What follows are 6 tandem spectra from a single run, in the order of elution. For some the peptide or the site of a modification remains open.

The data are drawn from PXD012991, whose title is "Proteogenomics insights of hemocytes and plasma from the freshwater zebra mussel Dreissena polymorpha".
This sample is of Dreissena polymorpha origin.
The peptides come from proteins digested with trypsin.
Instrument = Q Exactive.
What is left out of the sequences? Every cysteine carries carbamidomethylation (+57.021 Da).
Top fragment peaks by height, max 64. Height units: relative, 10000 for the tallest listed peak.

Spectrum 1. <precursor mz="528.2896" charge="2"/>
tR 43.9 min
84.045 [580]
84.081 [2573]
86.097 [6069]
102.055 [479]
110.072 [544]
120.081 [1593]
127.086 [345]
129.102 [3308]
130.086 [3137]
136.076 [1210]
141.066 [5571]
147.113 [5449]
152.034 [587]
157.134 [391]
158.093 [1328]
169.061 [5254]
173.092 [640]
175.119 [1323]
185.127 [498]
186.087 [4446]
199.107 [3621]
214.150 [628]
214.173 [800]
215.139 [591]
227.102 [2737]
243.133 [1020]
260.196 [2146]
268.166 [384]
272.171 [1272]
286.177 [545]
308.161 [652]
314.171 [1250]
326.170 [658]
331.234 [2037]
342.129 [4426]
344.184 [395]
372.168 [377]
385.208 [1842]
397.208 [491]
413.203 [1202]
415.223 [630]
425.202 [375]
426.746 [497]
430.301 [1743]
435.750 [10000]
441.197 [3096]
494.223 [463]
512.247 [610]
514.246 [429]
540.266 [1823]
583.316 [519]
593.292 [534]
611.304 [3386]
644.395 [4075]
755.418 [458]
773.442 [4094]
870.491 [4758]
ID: ANPEDVVAIK [secure, 99%]
Formula: C46H78N12O16
Source protein: non-specific serine/threonine protein kinase (DPMN_004239, A0A9D4MPZ4)
Ions assigned:
| m/z | ion |
|---|---|
| 84.045 | imm. E-H2O |
| 84.081 | imm. K-NH3 |
| 86.097 | imm. L/I |
| 102.055 | imm. E |
| 129.102 | y1-H2O |
| 130.086 | y1-NH3 |
| 147.113 | y1 |
| 157.134 | int(AI-CO) |
| 158.093 | a2 |
| 169.061 | b2-NH3 |
| 185.127 | int(AI) |
| 186.087 | b2 |
| 199.107 | int(PE-CO) |
| 227.102 | int(PE) |
| 260.196 | y2 |
| 314.171 | int(DVV) |
| 331.234 | y3 |
| 342.129 | int(PED) |
| 385.208 | int(DVVA) |
| 426.746 | y8-H2O++ |
| 430.301 | y4 |
| 435.750 | y8++ |
| 441.197 | int(PEDV) |
| 540.266 | int(PEDVV) |
| 611.304 | int(PEDVVA) |
| 644.395 | y6 |
| 773.442 | y7 |
| 870.491 | y8 |

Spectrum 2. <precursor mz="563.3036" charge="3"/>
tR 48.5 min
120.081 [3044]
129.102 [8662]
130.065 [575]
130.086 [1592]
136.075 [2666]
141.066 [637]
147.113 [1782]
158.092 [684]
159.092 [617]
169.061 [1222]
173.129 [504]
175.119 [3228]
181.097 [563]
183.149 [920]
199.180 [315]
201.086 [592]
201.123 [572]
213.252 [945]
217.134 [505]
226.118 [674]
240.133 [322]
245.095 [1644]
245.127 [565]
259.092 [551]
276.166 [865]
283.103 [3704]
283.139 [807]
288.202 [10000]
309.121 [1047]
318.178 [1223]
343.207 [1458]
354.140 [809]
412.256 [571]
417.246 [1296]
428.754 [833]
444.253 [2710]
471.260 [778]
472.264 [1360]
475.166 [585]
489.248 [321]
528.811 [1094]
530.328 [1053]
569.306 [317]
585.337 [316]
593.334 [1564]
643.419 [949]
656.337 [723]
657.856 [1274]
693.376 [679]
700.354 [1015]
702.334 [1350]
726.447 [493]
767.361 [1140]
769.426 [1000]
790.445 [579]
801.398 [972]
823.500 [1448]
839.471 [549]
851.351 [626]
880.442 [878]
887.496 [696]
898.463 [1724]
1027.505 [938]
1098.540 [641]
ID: VKDTEEVPM[Oxidation]ILVGNK [secure, 99%]
Formula: C73H126N18O25S
Source protein: small monomeric GTPase (DPMN_121582, A0A9D4GQZ5)
Ions assigned:
| m/z | ion |
|---|---|
| 129.102 | y1-H2O |
| 130.086 | y1-NH3 |
| 147.113 | y1 |
| 318.178 | y3 |
| 417.246 | y4 |
| 444.253 | b4 |
| 475.166 | int(DTEE) |
| 530.328 | y5 |
| 643.419 | y6 |
| 702.334 | b6 |
| 726.447 | y7-CH4SO |
| 790.445 | y7 |
| 801.398 | b7 |
| 823.500 | y8-CH4SO |
| 880.442 | b8-H2O |
| 887.496 | y8 |
| 898.463 | b8 |

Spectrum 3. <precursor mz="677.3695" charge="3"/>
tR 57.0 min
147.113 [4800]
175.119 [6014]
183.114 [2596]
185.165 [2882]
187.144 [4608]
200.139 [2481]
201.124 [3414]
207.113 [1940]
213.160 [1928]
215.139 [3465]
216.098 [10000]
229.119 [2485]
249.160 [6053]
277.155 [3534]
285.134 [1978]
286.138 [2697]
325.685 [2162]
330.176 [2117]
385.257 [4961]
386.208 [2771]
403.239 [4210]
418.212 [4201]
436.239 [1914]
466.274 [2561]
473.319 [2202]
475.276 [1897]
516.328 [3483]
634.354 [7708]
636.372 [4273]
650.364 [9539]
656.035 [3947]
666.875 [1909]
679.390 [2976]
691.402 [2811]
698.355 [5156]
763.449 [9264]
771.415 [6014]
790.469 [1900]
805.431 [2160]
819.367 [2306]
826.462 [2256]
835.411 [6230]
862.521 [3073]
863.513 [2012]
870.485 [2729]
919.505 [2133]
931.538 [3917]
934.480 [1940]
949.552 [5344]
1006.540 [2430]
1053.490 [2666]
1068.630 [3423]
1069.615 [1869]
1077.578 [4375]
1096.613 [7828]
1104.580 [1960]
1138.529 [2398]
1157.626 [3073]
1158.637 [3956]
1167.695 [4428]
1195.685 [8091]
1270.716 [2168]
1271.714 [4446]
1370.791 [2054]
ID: APIRPDIVSFVHFEM[Oxidation]KK [secure, 99%]
Formula: C94H148N24O24S
Source protein: Large ribosomal subunit protein uL4 C-terminal domain-containing protein (DPMN_106586, A0A9D4QJX5)
Ions assigned:
| m/z | ion |
|---|---|
| 147.113 | y1 |
| 325.685 | b6++ |
| 418.212 | y6++ |
| 466.274 | b9-H2O++ |
| 475.276 | b9++ |
| 634.354 | y5-CH4SO |
| 650.364 | b6 |
| 656.035 | prec-CH4SO+++ |
| 666.875 | b12++ |
| 698.355 | y5 |
| 763.449 | b7 |
| 771.415 | y6-CH4SO |
| 835.411 | y6 |
| 862.521 | b8 |
| 870.485 | y7-CH4SO |
| 931.538 | b9-H2O |
| 934.480 | y7 |
| 949.552 | b9 |
| 1096.613 | b10 |
| 1104.580 | y9-CH4SO |
| 1167.695 | a11 |
| 1195.685 | b11 |

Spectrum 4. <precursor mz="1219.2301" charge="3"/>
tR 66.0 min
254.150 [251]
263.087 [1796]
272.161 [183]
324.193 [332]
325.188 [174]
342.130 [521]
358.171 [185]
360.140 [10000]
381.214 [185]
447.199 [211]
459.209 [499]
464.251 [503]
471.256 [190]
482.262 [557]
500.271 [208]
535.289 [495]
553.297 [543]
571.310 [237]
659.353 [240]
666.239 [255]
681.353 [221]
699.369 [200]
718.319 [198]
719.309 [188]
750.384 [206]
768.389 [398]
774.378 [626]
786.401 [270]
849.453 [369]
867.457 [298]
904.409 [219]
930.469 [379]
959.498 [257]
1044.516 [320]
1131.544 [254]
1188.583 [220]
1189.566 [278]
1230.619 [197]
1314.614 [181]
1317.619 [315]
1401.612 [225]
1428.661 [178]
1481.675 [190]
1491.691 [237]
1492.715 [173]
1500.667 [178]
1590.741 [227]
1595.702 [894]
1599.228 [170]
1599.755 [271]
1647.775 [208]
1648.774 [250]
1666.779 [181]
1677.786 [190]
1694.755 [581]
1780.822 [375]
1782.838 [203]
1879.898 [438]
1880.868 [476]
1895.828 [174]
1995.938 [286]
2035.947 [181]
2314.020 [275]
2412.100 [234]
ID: EVLGTAQSVGCTVDGKPPHDVIDGVNSGEYDVPDE [uncertain, 60%]
Ions assigned:
| m/z | ion |
|---|---|
| 254.150 | int(LGT-H2O) |
| 263.087 | y2 |
| 272.161 | int(LGT) |
| 324.193 | b3-H2O |
| 342.130 | y3-H2O |
| 358.171 | int(GTAQ) |
| 360.140 | y3 |
| 381.214 | b4-H2O |
| 447.199 | int(PPHD) |
| 459.209 | y4 |
| 482.262 | b5-H2O |
| 500.271 | b5 |
| 553.297 | b6-H2O |
| 571.310 | b6 |
| 659.353 | int(PPHDVI) |
| 681.353 | b7-H2O |
| 699.369 | b7 |
| 768.389 | b8-H2O |
| 786.401 | b8 |
| 867.457 | b9-H2O |
| 1188.583 | b23++ |
| 1590.741 | b31-NH3++ |
| 1599.228 | b31++ |
| 1648.774 | b32++ |

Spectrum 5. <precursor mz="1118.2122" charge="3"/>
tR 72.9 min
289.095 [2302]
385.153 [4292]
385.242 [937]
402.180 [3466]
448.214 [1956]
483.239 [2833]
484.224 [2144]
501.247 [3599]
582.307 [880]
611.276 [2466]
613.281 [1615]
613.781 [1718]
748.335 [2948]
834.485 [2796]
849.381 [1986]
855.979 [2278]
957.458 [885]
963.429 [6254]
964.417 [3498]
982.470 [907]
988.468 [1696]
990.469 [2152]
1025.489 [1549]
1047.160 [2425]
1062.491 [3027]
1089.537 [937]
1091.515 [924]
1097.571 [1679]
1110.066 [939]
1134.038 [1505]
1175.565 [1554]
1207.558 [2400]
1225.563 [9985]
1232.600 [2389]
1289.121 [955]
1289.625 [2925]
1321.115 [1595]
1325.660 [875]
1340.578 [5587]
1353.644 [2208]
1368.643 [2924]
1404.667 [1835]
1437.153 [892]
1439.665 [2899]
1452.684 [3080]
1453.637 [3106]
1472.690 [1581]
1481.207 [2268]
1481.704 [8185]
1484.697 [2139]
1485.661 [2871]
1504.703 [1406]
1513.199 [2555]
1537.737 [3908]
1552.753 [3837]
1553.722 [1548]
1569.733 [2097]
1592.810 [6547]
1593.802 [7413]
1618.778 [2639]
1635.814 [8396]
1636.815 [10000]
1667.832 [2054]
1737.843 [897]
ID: TILGPTENIM[Oxidation]SIQRDDLVDYVNTHYTGDR [secure, 99%]
Formula: C143H226N40O51S
Source protein: Mitochondrial-processing peptidase subunit beta (DPMN_120797, A0A9D4JT09)
Ions assigned:
| m/z | ion |
|---|---|
| 385.242 | b4 |
| 448.214 | y4 |
| 611.276 | y5 |
| 613.281 | y10++ |
| 613.781 | y10++ isotope |
| 748.335 | y6 |
| 849.381 | y7 |
| 963.429 | y8 |
| 1062.491 | y9 |
| 1134.038 | y19++ |
| 1207.558 | y20++ |
| 1225.563 | y10 |
| 1289.121 | y22-CH4SO++ |
| 1321.115 | y22++ |
| 1340.578 | y11 |
| 1439.665 | y12 |
| 1452.684 | y25-CH4SO++ |
| 1481.207 | y26-CH4SO++ |
| 1484.697 | y25++ |
| 1504.703 | y26-NH3++ |
| 1513.199 | y26++ |
| 1537.737 | y27-CH4SO++ |
| 1552.753 | y13 |
| 1569.733 | y27++ |
| 1667.832 | b15-H2O |

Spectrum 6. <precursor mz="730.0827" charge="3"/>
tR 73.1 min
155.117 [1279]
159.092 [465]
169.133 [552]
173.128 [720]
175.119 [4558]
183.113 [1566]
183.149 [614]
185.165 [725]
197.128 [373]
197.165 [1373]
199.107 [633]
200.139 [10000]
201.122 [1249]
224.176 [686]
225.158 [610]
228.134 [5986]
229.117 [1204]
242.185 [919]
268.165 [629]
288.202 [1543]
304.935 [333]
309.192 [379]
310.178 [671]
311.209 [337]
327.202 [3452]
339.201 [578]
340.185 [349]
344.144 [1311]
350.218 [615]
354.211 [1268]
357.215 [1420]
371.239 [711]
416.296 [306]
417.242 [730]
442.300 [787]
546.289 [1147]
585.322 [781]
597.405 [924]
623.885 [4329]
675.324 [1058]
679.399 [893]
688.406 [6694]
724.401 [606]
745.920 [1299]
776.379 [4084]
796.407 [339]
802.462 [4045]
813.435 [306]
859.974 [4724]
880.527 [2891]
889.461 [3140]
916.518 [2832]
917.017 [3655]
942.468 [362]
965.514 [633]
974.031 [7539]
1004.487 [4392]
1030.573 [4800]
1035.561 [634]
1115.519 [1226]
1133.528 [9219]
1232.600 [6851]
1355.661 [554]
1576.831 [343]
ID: KLDIDLDEPLRPGEILPVR [secure, 99%]
Formula: C98H166N26O30
Ions assigned:
| m/z | ion |
|---|---|
| 169.133 | int(PV-CO) |
| 175.119 | y1 |
| 197.128 | int(PV) |
| 201.122 | int(LD-CO) |
| 224.176 | b2-H2O |
| 225.158 | b2-NH3 |
| 229.117 | int(LD) |
| 242.185 | b2 |
| 339.201 | b3-H2O |
| 340.185 | b3-NH3 |
| 344.144 | int(DID) |
| 354.211 | y3-NH3 |
| 357.215 | b3 |
| 371.239 | y3 |
| 585.322 | b5 |
| 597.405 | y5 |
| 623.885 | y11++ |
| 679.399 | y12-H2O++ |
| 688.406 | y12++ |
| 724.401 | prec-NH3+++ |
| 745.920 | y13++ |
| 802.462 | y14++ |
| 813.435 | b7 |
| 859.974 | y15++ |
| 880.527 | y8 |
| 916.518 | y16++ |
| 917.017 | y16++ isotope |
| 942.468 | b8 |
| 965.514 | y17-NH3++ |
| 974.031 | y17++ |
| 1030.573 | y18++ |
Likely co-fragmented peptide: NLVEDITEEEIR (2+), giving b2 228.134, y2 288.202, b3 327.202, y3 417.242, y4 546.289, y6 776.379, y7 889.461, y8 1004.487, y9 1133.528, y10 1232.600